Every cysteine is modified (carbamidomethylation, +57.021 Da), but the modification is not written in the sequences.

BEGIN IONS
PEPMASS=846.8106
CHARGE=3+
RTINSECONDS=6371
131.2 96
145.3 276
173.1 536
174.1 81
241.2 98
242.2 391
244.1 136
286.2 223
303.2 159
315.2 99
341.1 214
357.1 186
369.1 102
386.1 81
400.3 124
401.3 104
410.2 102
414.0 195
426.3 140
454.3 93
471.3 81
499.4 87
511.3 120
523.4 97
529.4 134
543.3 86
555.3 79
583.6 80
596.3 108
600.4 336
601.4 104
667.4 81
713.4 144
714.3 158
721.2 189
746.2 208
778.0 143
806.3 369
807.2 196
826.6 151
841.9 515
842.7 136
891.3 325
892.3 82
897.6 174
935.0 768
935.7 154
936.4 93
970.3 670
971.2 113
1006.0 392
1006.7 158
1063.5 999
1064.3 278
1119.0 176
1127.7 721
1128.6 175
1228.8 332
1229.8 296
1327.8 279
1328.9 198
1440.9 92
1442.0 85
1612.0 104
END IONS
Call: TALQDAASVAGLLVTTEALIAERPK
Chance of being right: 99%
Chemical formula: C111H192N30O37
Share of listed intensity explained: 64%
Bond coverage: 18 of 24
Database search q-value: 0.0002
Source protein: Chaperonin GroEL (groL, A0AAX3WAC8)
Location: 503-527
Organism: Methylorubrum extorquens
Precursor neutral mass: 2537.410 Da
Order taken from the database: T1-A2, D5-A7, G11-L12, T16-E17, P24-K25
Annotated peaks: 173.1 = b2; 244.1 = y2; 286.2 = b3; 400.3 = y3; 414.0 = y7++; 511.3 = b5-H2O or y4-H2O; 529.4 = y4; 600.4 = y5; 601.4 = y5 M+1; 713.4 = y6; 721.2 = y13++; 806.3 = y15++; 826.6 = y7; 841.9 = y16++; 891.3 = y17++; 897.6 = y8; 935.0 = y18++; 970.3 = y19++ or b20++; 1006.0 = y20++ or b21++; 1063.5 = y21++; 1127.7 = y10; 1128.6 = y10 M+1; 1228.8 = y11; 1229.8 = y11 M+1; 1327.8 = y12; 1328.9 = y12 M+1; 1440.9 = y13; 1442.0 = y13 M+1

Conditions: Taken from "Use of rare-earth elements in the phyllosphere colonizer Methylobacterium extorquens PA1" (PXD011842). The specimen is from Methylorubrum extorquens PA1. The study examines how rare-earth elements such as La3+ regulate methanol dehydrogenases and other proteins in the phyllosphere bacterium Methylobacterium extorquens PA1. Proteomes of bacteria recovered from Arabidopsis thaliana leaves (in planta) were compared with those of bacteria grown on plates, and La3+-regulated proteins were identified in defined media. The digestion used trypsin. Fragment spectra were generated by HCD and measured on Orbitrap Fusion. Expect fragment mass errors of up to 0.5 m/z.